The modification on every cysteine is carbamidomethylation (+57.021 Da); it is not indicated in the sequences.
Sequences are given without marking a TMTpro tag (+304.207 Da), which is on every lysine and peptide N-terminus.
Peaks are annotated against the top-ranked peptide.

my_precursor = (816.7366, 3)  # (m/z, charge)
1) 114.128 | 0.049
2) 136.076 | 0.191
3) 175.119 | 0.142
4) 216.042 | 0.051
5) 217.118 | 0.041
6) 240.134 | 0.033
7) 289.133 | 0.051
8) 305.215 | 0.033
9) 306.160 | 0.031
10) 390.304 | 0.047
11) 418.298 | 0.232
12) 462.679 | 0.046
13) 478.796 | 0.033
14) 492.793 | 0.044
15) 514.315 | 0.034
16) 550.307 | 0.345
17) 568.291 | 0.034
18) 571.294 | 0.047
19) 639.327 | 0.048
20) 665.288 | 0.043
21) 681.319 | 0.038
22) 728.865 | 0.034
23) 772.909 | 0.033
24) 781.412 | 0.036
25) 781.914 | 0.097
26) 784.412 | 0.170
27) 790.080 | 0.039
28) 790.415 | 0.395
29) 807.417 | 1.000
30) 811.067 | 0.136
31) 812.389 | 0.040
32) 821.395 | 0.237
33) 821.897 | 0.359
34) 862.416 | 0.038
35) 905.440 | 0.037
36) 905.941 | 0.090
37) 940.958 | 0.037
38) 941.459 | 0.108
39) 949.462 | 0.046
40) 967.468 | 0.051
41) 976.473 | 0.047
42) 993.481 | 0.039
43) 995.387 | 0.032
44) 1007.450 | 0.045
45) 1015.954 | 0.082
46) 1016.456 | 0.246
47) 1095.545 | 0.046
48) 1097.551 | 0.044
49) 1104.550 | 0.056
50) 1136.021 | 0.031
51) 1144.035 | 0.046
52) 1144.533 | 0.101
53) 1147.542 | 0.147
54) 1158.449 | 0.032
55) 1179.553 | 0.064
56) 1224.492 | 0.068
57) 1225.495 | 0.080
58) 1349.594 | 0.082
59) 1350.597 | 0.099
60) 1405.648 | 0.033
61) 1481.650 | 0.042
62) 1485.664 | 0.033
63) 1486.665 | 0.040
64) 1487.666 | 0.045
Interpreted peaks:
- 175.119: y1 +R
- 306.160: y2 +M
- 568.291: y4 +YV
- 639.327: y5 +A
- 807.417: y7 +PA
- 993.481: y9 +AD
- 1349.594: y11 +IY[Phospho]
- 1015.954: y17(2+)
- 418.298: b1 +L
- 492.793: b6(2+)
- 550.307: b7(2+) +D
- 821.395: b11(2+)
- 905.440: b13(2+) +PA
- 940.958: b14(2+) +A
- 289.133: y2-NH3
- 1007.450: y17-NH3(2+)
- 812.389: b11-H2O(2+)
- 390.304: a1
- 811.067: parent-NH3(3+)
- 240.134: int PAA
- 136.076: imm Y
- 216.042: imm Y(ph)
- 305.215: tag ion
- 821.897: b11(2+) 13C
- 1350.597: y11 13C
Sequence: LPPRSEDIY[Phospho]ADPAAYVMR, probability 0.99
Modifications: phosphorylation on Y9; Chemical formula: C100[13C]7H168N25[15N]2O34PS; Mass error: -0.0 ppm; Bond coverage: 9 of 17; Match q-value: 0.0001; Taxon: Homo sapiens; Precursor neutral mass: 2447.188 Da; Order not shown by the fragments: P2-E6, I8-Y9, A10-D11, P12-A13, Y15-V16

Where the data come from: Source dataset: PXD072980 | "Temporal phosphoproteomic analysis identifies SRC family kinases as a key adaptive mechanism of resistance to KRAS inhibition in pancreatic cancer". Material from Homo sapiens was analysed. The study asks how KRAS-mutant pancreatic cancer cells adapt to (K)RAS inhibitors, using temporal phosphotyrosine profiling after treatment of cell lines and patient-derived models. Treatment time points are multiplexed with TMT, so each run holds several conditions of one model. The sample: strain: Panc 04.03; material: pancreatic cancer cells. The digesting enzyme was trypsin. Instrument: Orbitrap Exploris 480, HCD.